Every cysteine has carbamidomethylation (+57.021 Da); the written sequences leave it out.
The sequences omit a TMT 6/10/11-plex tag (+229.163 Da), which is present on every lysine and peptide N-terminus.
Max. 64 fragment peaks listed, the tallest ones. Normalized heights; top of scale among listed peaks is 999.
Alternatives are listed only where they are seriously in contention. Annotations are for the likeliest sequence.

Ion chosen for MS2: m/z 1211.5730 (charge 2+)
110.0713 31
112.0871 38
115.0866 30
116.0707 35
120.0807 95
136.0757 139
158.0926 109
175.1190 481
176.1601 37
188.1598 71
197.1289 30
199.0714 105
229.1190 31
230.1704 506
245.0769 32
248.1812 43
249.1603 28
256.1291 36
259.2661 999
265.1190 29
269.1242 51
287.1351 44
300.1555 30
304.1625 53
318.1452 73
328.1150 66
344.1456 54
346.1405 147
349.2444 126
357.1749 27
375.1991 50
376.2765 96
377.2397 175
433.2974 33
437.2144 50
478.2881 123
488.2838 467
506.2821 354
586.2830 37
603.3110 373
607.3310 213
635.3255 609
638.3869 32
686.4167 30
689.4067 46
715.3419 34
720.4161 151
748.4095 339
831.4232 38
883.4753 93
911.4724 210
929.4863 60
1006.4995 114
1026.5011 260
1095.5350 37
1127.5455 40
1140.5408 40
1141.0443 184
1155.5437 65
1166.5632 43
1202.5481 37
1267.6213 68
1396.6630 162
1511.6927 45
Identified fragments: 175.1190 -> y1 +R | 304.1625 -> y2 +E | 375.1991 -> y3 +A | 488.2838 -> y4 +L | 603.3110 -> y5 +D | 831.4232 -> y7 +ID | 1095.5350 -> y9 +TY | 1166.5632 -> y10 +A | 1267.6213 -> y11 +T | 1396.6630 -> y12 +E | 1511.6927 -> y13 +N(deam) | 377.2397 -> b1 +F | 506.2821 -> b2 +E | 635.3255 -> b3 +E | 748.4095 -> b4 +L | 911.4724 -> b5 +Y | 1026.5011 -> b6 +N(deam) | 1155.5437 -> b7 +E | 158.0926 -> y1-NH3 | 287.1351 -> y2-NH3 | 586.2830 -> y5-NH3 | 349.2444 -> a1 | 478.2881 -> a2 | 607.3310 -> a3 | 720.4161 -> a4 | 883.4753 -> a5 | 1127.5455 -> a7 | 229.1190 -> int(ID) | 245.0769 -> int(N(deam)E) | 265.1190 -> int(TY) | 300.1555 -> int(DLA) | 344.1456 -> int(IDD) | 112.0871 -> immonium R-NH3 | 120.0807 -> immonium F | 136.0757 -> immonium Y | 230.1704 -> tag ion
Possible peptides:
#1 FEELYN(deam)ETATYIDDLAER [very high]
Chemical formula: C105[13C]4H161N22[15N]O39; Cleavages seen: 15 of 17; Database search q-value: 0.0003; Protein match: General stress protein 20U (dps, P80879); Protein positions: 42-59; Order not fixed by the main ion series: T10-Y11, I12-D13

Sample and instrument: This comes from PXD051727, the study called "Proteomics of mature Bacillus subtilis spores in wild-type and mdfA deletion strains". In terms of species, the sample is from Bacillus subtilis PY79. Experimental condition: strain: PY79; material: mature spores; extract: high pH reversed-phase peptide fraction; fraction: 1. Protein digestion was performed with trypsin. The measurements were made on Orbitrap Fusion.